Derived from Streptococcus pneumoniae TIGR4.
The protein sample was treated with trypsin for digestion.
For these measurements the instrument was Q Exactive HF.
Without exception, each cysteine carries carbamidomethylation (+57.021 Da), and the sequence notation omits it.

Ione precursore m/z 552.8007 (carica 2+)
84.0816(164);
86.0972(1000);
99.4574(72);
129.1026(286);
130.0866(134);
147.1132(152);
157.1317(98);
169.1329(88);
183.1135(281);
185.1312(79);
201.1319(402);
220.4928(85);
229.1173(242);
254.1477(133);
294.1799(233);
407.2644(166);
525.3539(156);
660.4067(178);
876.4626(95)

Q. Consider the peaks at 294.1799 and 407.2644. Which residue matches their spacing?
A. The residue matching the gap of 113.0845 is leucine or isoleucine (L/I), residue mass 113.0841.

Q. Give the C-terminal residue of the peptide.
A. Lysine (K).

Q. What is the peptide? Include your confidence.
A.
- LDSEGPVIFK | confident, 99%

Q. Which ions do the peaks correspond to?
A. imm K-NH3 (84.08), imm L/I (86.10), y1-H2O (129.10), y1-NH3 (130.09), y1 (147.11), b2 (229.12), GPV internal (254.15), y2 (294.18), y3 (407.26), y6 (660.41)

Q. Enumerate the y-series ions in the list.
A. y1, y2, y3 and y6.

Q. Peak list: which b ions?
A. b2.